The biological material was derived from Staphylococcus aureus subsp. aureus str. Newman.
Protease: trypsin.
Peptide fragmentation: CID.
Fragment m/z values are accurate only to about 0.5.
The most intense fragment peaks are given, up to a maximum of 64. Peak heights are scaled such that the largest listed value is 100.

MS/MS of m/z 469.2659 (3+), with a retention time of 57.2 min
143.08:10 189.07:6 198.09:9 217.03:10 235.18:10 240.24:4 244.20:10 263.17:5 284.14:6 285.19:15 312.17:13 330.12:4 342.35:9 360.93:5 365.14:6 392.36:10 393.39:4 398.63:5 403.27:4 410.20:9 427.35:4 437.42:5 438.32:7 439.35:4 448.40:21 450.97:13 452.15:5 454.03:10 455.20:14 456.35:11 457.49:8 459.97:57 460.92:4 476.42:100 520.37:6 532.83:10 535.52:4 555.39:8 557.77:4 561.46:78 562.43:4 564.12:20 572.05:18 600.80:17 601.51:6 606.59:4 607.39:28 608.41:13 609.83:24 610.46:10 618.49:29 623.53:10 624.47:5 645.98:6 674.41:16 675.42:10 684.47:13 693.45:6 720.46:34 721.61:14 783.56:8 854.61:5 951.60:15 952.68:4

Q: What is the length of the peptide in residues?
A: It has 13 residues.

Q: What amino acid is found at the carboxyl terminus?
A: K (lysine).

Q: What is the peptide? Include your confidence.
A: (+57.02)-INGIPAVEVHATK (0.85)

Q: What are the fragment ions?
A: 143.08 a1 or b2 2+ | 285.19 b2 | 312.17 b6 2+ or y9-H2O 3+ | 342.35 b3 | 392.36 y7 2+ | 427.35 a4 | 455.20 b4 | 456.35 y4 | 476.42 y9 2+ | 532.83 y10 2+ | 555.39 y5 | 561.46 y11 2+ | 618.49 y12 2+ | 623.53 b6 | 684.47 y6 | 783.56 y7 | 854.61 y8 | 951.60 y9 | 952.68 y9 iso1

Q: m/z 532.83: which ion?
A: m/z 532.83 is identified as y10 2+, representing the last 10 residues (IPAVEVHATK), charge 2+.

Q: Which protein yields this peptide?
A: Putative phosphoesterase NWMN_0885 (NWMN_0885, A6QFM5), residues 59 to 71.

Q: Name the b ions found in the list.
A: b2, b3, b4 and b6.